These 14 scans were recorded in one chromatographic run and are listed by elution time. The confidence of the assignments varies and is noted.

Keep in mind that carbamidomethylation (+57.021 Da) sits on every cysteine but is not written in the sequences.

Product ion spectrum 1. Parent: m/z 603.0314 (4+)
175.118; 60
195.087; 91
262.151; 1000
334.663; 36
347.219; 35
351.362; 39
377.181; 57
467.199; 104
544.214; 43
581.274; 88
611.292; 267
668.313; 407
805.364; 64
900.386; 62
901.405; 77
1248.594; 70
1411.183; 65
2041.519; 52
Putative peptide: GAGSGHTGVTGTHGAPTGTHGPHDSR
Probability correct: 90%
Competing matches: none
Modifications: none; Order not fixed by the main ion series: G1-H6, T7-A15, P16-T19, P22-H23
Explained peaks: y1 (175.118), internal-GH (195.087), y2 (262.151), y6^2+ (334.663), y3 (377.181), b6 (467.199), y11^2+ (581.274), y5 (611.292), y6 (668.313), y7 (805.364), b15 (1248.594)

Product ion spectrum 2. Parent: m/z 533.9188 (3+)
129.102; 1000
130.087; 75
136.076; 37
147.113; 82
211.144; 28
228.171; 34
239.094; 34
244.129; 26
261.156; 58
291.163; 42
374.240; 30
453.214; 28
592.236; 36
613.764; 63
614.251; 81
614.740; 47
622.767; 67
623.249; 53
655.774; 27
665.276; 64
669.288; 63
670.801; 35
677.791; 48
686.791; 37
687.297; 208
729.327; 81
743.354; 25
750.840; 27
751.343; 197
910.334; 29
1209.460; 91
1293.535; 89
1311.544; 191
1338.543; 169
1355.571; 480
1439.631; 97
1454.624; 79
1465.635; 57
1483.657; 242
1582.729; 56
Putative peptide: VKETTIEEEELNK + a calcium ion in place of two protons (+37.947 Da) (site open)
Probability correct: 40%
Competing matches: none
Explained peaks: y1-H2O (129.102), y1-NH3 (130.087), y1 (147.113), b2-NH3 (211.144), b2 (228.171), y2-NH3 (244.129), y2 (261.156), y3 (374.240), b10^2+ (613.764), y11-H2O^2+ (677.791), y11^2+ (686.791), y6-H2O (743.354), y12^2+ (750.840), y12-NH3 (1483.657)

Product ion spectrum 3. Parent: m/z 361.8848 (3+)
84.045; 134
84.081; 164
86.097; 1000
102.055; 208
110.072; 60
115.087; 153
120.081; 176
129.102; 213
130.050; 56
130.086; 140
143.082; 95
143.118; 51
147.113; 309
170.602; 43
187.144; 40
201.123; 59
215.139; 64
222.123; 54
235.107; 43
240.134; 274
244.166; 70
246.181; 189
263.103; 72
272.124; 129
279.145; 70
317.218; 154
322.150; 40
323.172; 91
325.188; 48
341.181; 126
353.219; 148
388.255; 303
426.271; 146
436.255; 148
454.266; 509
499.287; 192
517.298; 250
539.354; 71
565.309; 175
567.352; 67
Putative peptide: E[-18.0106]KTLLEAAVK
Probability correct: 60%
Competing matches: EKT[-18.0106]LLEAAVK (confidence 25%)
Explained peaks, taking the likeliest candidate: a1 (84.045), K-NH3 immonium (84.081), L/I immonium (86.097), E immonium (102.055), internal-AA-CO (115.087), y1-H2O (129.102), y1-NH3 (130.086), internal-AA (143.082), y1 (147.113), internal-TL-CO (187.144), internal-TL (215.139), b2-H2O (222.123), b2 (240.134), y2 (246.181), internal-EAA (272.124), y3 (317.218), b3-H2O (323.172), b3 (341.181), y4 (388.255), a4 (426.271), b4-H2O (436.255), b4 (454.266), y5-H2O (499.287), y5 (517.298), a5 (539.354), b5 (567.352)

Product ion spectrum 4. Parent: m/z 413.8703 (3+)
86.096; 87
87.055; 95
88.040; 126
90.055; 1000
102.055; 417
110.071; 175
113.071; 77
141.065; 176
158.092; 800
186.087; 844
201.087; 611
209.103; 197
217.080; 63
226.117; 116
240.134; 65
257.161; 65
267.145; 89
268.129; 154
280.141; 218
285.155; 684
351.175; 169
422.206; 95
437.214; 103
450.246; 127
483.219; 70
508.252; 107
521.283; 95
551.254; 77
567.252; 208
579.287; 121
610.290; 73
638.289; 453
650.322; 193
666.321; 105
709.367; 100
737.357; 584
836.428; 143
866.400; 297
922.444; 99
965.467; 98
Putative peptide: NAVSEAAAHAVEA
Probability correct: 85%
Competing matches: none
Modifications: none; Order not fixed by the main ion series: N1-A2, S4-A10, V11-E12
Explained peaks: a1 (87.055), y1 (90.055), E immonium (102.055), H immonium (110.071), a2 (158.092), b2 (186.087), y2-H2O (201.087), internal-AH (209.103), internal-SE (217.080), a3 (257.161), b3-H2O (267.145), b3-NH3 (268.129), internal-AAH (280.141), b3 (285.155), internal-AAAH (351.175), internal-HAVE (437.214), b5-H2O (483.219), y5-H2O (508.252), y6-H2O (579.287), y7-H2O (650.322), b10 (922.444)

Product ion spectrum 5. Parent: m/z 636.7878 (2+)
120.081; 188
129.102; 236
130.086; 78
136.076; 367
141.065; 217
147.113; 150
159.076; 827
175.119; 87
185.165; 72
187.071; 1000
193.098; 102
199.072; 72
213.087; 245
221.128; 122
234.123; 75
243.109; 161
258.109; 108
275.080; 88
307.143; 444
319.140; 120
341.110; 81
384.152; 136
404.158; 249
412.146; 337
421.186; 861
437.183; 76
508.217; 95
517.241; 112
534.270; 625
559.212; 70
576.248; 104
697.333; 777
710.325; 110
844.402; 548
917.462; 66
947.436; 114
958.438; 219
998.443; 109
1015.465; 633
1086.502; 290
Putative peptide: N[+0.9840]AAGNFYINCK
Probability correct: 98%
Competing matches: none
Modifications: deamidation on N1; Order not fixed by the main ion series: N1-A2
Explained peaks: F immonium (120.081), y1-H2O (129.102), y1-NH3 (130.086), Y immonium (136.076), y1 (147.113), a2 (159.076), b2 (187.071), internal-AGN (243.109), b3 (258.109), internal-NC (275.080), y2 (307.143), internal-GNF (319.140), y3-NH3 (404.158), b5-NH3 (412.146), y3 (421.186), y4-NH3 (517.241), y4 (534.270), b6-NH3 (559.212), y5 (697.333), y6 (844.402), y7 (958.438), y8-NH3 (998.443), y8 (1015.465), y9 (1086.502)

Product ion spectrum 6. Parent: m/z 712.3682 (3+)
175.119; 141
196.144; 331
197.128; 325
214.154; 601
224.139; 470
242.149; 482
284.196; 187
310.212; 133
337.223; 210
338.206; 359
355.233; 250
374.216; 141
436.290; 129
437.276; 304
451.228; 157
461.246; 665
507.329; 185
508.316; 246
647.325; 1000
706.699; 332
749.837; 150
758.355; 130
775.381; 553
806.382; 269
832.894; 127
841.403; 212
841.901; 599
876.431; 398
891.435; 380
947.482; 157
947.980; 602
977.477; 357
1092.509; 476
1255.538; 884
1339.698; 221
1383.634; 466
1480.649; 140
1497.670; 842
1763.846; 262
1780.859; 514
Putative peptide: QLIVAINKM[+31.9898]DTTQWSQAR
Probability correct: 90%
Competing matches: none
Modifications: dioxidation on M9; Order not fixed by the main ion series: Q1-L2, A5-I6, Q16-A17
Explained peaks: y1 (175.119), a2 (214.154), b2-H2O (224.139), b2 (242.149), internal-IVA (284.196), b3-H2O (337.223), b3-NH3 (338.206), b3 (355.233), y3 (374.216), b4-H2O (436.290), b4-NH3 (437.276), y4 (461.246), b5-H2O (507.329), b5-NH3 (508.316), y5 (647.325), prec-NH3^3+ (706.699), y6-NH3 (758.355), y6 (775.381), y14-NH3^2+ (832.894), y14^2+ (841.403), y7 (876.431), y16^2+ (947.482), y8 (977.477), y9 (1092.509), y10 (1255.538), y11 (1383.634), y12-NH3 (1480.649), y12 (1497.670), y15-NH3 (1763.846), y15 (1780.859)

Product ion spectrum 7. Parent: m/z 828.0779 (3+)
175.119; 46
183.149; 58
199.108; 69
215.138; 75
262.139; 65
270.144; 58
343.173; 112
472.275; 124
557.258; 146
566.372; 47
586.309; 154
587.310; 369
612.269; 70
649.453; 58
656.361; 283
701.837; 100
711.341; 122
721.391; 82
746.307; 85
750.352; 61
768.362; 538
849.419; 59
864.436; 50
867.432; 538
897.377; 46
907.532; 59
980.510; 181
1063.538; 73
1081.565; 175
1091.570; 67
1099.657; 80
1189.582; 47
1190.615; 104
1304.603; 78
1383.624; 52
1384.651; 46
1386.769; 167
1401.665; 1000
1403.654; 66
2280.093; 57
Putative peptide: HTSAASGVGVLTPN[+0.9840]GSNFQPSPIDK
Probability correct: 85%
Competing matches: none
Modifications: deamidation on N14; Order not fixed by the main ion series: H1-G7, G15-Q19, P20-S21, P22-I23, D24-K25
Explained peaks: internal-TP (199.108), internal-LT (215.138), y2 (262.139), y4 (472.275), b7 (612.269), y6 (656.361), b8 (711.341), b9-H2O (750.352), b9 (768.362), b10-H2O (849.419), b10 (867.432), b11 (980.510), b12-H2O (1063.538), b12 (1081.565), y11 (1189.582), y12 (1304.603), y13-NH3 (1384.651), y13 (1401.665)

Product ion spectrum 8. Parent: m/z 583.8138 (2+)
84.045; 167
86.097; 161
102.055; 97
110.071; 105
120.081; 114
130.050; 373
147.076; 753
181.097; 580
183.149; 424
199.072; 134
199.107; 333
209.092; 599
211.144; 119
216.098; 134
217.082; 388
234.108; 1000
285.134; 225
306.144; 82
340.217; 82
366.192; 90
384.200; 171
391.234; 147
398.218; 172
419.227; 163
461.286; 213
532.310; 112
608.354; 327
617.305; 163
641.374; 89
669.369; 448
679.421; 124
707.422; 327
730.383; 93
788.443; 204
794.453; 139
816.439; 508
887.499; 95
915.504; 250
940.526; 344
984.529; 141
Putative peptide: EPPIIHFVSQ
Probability correct: 99%
Competing matches: none
Modifications: none; Order not fixed by the main ion series: E1-P2, P3-I4, H6-V8
Explained peaks: E-H2O immonium (84.045), L/I immonium (86.097), a1 (102.055), H immonium (110.071), F immonium (120.081), y1-NH3 (130.050), y1 (147.076), internal-PI-CO (183.149), a2 (199.107), b2-H2O (209.092), internal-PI (211.144), y2-H2O (216.098), y2-NH3 (217.082), y2 (234.108), internal-HF (285.134), b3-H2O (306.144), internal-HFV (384.200), internal-IHF (398.218), b4-H2O (419.227), internal-PIIH (461.286), b5-H2O (532.310), internal-PIIHF (608.354), y5 (617.305), b6-H2O (669.369), internal-PIIHFV (707.422), y6 (730.383), b7-H2O (816.439), b8-H2O (915.504), y8 (940.526)

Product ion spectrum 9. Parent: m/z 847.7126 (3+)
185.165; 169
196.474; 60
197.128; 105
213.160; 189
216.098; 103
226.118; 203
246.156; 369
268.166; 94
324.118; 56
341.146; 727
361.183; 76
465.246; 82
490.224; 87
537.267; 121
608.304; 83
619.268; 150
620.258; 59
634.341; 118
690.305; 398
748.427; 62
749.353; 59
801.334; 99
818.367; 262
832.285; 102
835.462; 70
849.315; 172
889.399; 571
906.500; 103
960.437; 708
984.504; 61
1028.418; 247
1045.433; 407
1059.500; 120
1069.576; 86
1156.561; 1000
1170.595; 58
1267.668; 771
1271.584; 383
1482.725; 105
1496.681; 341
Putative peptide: FN[+0.9840]GNWNDPVPQDPVAAQAEEDAR
Probability correct: 80%
Competing matches: FNGN[+0.9840]WNDPVPQDPVAAQAEEDAR (confidence 5%); FNGNWN[+0.9840]DPVPQDPVAAQAEEDAR (confidence 5%)
Explained peaks, taking the likeliest candidate: internal-PV (197.128), internal-PQ (226.118), y2 (246.156), internal-PVA (268.166), internal-PQD (341.146), y3 (361.183), y4 (490.224), internal-PVPQD (537.267), internal-PQDPVA (608.304), y5 (619.268), y6 (690.305), y7-NH3 (801.334), y7 (818.367), b7-NH3 (832.285), b7 (849.315), y8 (889.399), y9 (960.437), b9-NH3 (1028.418), b9 (1045.433), y10 (1059.500), y11 (1156.561), y12 (1271.584)

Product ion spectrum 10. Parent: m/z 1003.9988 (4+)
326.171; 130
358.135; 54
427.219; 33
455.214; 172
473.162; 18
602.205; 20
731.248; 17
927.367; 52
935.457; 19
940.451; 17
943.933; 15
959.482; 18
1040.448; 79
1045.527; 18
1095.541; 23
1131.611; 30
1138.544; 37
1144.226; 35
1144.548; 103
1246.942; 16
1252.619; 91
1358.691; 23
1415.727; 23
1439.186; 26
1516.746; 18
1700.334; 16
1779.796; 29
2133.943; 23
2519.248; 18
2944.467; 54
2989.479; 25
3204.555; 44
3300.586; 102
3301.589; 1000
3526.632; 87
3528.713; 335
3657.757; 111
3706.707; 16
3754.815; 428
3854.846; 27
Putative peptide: SAVPEVEPAGSLPPRPVPVPQELPREEDLPVEEDSHD
Probability correct: 90%
Competing matches: none
Modifications: none; Order not fixed by the main ion series: S1-A2, P4-V6, A9-S11, P13-V19, P20-E22, L23-D28, P30-V31, S35-D37
Explained peaks: internal-VPE (326.171), y3 (358.135), internal-PEVE (455.214), y4 (473.162), y5 (602.205), y6 (731.248), y8 (927.367), y25^3+ (959.482), y9 (1040.448), y31^3+ (1144.226), y34^3+ (1252.619), y15 (1779.796), y18 (2133.943), y26 (2989.479), y29 (3204.555), y30 (3301.589), y35 (3854.846)

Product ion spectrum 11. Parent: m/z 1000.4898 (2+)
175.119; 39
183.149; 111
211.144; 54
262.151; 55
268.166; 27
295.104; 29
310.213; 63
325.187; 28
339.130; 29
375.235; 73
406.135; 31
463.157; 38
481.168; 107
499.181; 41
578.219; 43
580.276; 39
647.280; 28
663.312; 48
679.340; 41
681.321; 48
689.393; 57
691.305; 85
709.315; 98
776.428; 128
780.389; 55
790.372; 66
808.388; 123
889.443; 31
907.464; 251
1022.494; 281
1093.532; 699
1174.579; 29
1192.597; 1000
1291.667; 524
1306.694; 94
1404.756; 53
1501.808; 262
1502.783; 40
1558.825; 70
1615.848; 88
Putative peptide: [-18.0106]-EDGTGGPIVVADMSSNILSR
Probability correct: 55%
Competing matches: none
Explained peaks: y1 (175.119), internal-PI-CO (183.149), internal-PI (211.144), y2 (262.151), internal-GPI (268.166), internal-PIV (310.213), internal-GGPI (325.187), y3 (375.235), b6-H2O (481.168), b6 (499.181), b7-H2O (578.219), a8 (681.321), y6 (689.393), b8-H2O (691.305), b8 (709.315), y7 (776.428), a9 (780.389), b9-H2O (790.372), b9 (808.388), b10-H2O (889.443), y9 (1022.494), y11-H2O (1174.579), y11 (1192.597), y12 (1291.667), y13 (1404.756), y14 (1501.808), y15 (1558.825), y16 (1615.848)

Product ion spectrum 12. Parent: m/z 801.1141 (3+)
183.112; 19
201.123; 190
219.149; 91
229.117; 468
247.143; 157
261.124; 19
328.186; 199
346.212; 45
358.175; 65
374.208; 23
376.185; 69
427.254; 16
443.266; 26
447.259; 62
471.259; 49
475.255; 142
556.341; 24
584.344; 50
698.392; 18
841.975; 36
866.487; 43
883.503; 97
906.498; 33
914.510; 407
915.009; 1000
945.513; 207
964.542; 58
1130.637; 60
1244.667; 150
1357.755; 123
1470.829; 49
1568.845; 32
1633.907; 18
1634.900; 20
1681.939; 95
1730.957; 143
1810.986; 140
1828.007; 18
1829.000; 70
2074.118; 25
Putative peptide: VEVFVPPYLLNGKPRPSFTLQ
Probability correct: 99%
Competing matches: none
Modifications: none; Order not fixed by the main ion series: V1-E2, G12-K13, P14-Q21
Explained peaks: a2 (201.123), internal-VF-CO (219.149), b2 (229.117), internal-VF (247.143), internal-PY (261.124), b3 (328.186), internal-VFV (346.212), internal-PPY (358.175), internal-PYL (374.208), internal-EVF (376.185), internal-VFVP (443.266), a4 (447.259), internal-PPYL (471.259), b4 (475.255), internal-PPYLL (584.344), y16^2+ (914.510), y8 (945.513), y10 (1130.637), y11 (1244.667), y12 (1357.755), y13 (1470.829), y14 (1633.907), y14 M+1 (1634.900), y15 (1730.957), y16-NH3 (1810.986), y16 (1828.007), y18 (2074.118)

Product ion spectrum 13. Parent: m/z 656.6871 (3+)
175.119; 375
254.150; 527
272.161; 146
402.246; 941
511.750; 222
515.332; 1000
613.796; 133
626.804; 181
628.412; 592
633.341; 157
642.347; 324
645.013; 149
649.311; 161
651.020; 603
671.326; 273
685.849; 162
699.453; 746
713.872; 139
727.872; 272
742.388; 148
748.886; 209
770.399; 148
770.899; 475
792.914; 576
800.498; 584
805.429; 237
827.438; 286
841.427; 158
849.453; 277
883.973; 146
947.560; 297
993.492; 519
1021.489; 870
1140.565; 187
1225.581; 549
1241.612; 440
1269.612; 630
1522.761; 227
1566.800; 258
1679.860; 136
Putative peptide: ASLLTLSAPEFTALIGGLR + a calcium ion in place of two protons (+37.947 Da) (site open)
Probability correct: 40%
Competing matches: none
Explained peaks: y1 (175.119), b3-H2O (254.150), b3 (272.161), y4 (402.246), y5 (515.332), y6 (628.412), prec-NH3^3+ (651.020), y7 (699.453), y8 (800.498), y9 (947.560), a10 (993.492), b10 (1021.489), a12 (1241.612), b12 (1269.612), b15 (1566.800), y16-NH3 (1679.860)

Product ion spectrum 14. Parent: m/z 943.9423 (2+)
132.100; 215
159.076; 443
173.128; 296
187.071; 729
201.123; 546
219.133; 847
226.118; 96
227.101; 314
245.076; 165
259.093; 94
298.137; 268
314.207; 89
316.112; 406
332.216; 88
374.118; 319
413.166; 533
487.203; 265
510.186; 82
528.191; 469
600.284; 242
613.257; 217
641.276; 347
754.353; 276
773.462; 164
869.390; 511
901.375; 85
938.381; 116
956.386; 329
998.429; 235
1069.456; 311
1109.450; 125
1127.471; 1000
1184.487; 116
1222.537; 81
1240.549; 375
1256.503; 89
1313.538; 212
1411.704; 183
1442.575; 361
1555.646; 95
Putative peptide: DAEPEADDILDEEILSL
Probability correct: 99%
Competing matches: none
Modifications: none; Order not fixed by the main ion series: D1-A2, E5-A6, D7-I9
Explained peaks: y1 (132.100), a2 (159.076), b2 (187.071), y2-H2O (201.123), y2 (219.133), internal-EP (227.101), internal-DE (245.076), internal-EE (259.093), internal-AEP (298.137), y3-H2O (314.207), b3 (316.112), y3 (332.216), internal-DEE (374.118), b4 (413.166), internal-LDEE (487.203), internal-PEADD (528.191), b6 (613.257), internal-PEADDI (641.276), b9-H2O (938.381), b9 (956.386), b10 (1069.456), b11 (1184.487), b12 (1313.538), b13 (1442.575), b14 (1555.646)

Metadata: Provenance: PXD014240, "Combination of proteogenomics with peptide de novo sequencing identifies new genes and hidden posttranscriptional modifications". Species sampled: Sordaria macrospora. Sample details: strain: R19027 (wild type); genotype: wild type; genome: PRJNA391581; material: mycelium; time: 7 days; medium: BMM liquid medium; method: trypsin digestion, pH 8. The proteins underwent trypsin digestion.